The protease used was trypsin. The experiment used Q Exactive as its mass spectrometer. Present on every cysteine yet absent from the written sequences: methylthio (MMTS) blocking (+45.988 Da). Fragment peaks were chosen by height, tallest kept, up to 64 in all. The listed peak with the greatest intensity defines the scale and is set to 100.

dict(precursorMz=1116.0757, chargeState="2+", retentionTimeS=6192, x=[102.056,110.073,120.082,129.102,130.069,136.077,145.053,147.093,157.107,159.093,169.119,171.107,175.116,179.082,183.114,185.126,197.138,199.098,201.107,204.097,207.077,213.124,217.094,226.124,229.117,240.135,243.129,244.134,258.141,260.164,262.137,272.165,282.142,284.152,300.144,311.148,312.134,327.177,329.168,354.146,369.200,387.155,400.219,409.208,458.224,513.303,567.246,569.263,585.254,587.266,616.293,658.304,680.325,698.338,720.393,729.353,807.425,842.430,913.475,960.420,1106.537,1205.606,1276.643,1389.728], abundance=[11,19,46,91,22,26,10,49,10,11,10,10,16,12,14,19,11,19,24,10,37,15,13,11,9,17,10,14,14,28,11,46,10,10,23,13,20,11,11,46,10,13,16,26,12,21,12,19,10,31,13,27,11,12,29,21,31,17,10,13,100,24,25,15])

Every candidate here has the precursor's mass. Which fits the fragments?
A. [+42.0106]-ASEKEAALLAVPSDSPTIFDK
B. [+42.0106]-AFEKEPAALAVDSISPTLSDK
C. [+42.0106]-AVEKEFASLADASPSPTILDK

The answer is A. Ion types: b and y; matched: 12 for A, 1 for B and 2 for C.

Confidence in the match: very high, 98%
Explained peaks: {"102.056": "imm. E", "120.082": "imm. F", "129.102": "y1-H2O", "262.137": "y2", "400.219": "int. KEAA", "409.208": "y3", "458.224": "b4", "585.254": "int. PSDSPT", "587.266": "b5", "658.304": "b6", "720.393": "y6", "807.425": "y7", "842.430": "b8", "1106.537": "y10", "1205.606": "y11", "1276.643": "y12", "1389.728": "y13"}